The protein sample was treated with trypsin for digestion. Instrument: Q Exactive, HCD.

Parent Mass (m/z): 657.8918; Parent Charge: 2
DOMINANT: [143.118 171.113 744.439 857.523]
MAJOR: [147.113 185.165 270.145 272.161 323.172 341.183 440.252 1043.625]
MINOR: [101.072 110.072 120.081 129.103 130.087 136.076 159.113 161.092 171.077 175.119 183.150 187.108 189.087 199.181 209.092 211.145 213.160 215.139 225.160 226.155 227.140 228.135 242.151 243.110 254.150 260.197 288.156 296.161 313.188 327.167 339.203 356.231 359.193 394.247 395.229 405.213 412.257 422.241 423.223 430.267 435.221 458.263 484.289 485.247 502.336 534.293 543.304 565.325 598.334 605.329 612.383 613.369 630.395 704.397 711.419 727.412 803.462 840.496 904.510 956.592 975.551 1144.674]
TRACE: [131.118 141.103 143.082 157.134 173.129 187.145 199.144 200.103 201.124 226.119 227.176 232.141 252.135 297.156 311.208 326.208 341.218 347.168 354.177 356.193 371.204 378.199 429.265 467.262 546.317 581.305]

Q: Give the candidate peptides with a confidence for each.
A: GLTSVINQK(gg)LK
Estimated confidence: 0.99

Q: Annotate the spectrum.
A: [(147.113, "y1"), (260.197, "y2"), (502.336, "y3"), (630.395, "y4"), (744.439, "y5"), (857.523, "y6"), (429.265, "y6²⁺"), (956.592, "y7"), (1043.625, "y8"), (1144.674, "y9"), (171.113, "b2"), (272.161, "b3"), (359.193, "b4"), (458.263, "b5"), (129.103, "y1-H2O"), (130.087, "y1-NH3"), (612.383, "y4-H2O"), (613.369, "y4-NH3"), (727.412, "y5-NH3"), (840.496, "y6-NH3"), (254.150, "b3-H2O"), (341.183, "b4-H2O"), (440.252, "b5-H2O"), (143.118, "a2"), (430.267, "a5"), (159.113, "int. SV-CO"), (161.092, "int. TS-CO"), (171.077, "int. TS-H2O"), (187.108, "int. SV"), (187.145, "int. LT-CO"), (189.087, "int. TS"), (215.139, "int. LT"), (228.135, "int. IN"), (243.110, "int. NQ"), (270.145, "int. TSV-H2O"), (288.156, "int. TSV"), (356.193, "int. INQ"), (356.231, "int. K(gg)L"), (371.204, "int. QK(gg)"), (484.289, "int. QK(gg)L"), (485.247, "int. NQK(gg)"), (598.334, "int. INQK(gg)"), (101.072, "immonium Q")]
Another precursor seems to contribute: VLQATVVAVGSGSK (2+), giving b2 213.160, b3 341.218, y4 378.199, b4 412.257, y5 435.221, y6 534.293, y7 605.329, y8 704.397, y9 803.462, y10 904.510, y11 975.551